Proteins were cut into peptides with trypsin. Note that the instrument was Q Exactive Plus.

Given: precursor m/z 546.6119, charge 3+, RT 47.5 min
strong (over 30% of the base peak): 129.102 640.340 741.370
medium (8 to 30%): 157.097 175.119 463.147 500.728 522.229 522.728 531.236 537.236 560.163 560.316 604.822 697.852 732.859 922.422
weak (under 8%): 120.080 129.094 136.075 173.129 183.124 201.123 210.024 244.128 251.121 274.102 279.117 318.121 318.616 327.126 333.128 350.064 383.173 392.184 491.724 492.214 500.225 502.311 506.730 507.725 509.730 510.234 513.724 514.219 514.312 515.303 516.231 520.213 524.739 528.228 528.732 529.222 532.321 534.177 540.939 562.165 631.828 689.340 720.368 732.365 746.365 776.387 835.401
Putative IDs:
1) (+43.01)-LSDAYRITDKQER (fair, 80%)
2) none of these (speculative, 20%)
Fragment assignments: [(741.370, "y12++"), (129.102, "a1"), (640.340, "y10++"), (697.852, "y11++"), (560.316, "y4"), (175.119, "y1"), (157.097, "b1"), (604.822, "y9++"), (732.859, "y12-NH3++"), (689.340, "y11-NH3++"), (631.828, "y10-NH3++"), (732.365, "b12++"), (244.128, "b2"), (776.387, "y6"), (136.075, "immonium Y"), (540.939, "prec-NH3+++"), (274.102, "internal SDA")]